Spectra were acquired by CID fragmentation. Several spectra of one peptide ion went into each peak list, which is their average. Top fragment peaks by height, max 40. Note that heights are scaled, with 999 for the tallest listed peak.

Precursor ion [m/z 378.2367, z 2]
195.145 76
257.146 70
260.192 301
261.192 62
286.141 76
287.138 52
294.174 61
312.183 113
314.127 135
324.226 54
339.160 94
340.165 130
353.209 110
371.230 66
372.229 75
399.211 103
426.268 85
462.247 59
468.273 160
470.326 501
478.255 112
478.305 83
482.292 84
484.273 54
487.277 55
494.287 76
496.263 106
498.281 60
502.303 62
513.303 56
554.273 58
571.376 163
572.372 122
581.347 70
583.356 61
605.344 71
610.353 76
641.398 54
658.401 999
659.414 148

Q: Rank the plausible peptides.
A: PSTPLLK (95%)

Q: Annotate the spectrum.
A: {"658.401": "y6", "470.326": "y4", "260.192": "y2", "571.376": "y5", "468.273": "a5", "659.414": "y6 isotope", "572.372": "y5 isotope", "312.183": "int. TPL", "478.255": "b5-H2O", "496.263": "b5", "399.211": "int. STPL", "286.141": "b3", "261.192": "y2 isotope", "294.174": "int. TPL-H2O", "324.226": "int. PLL"}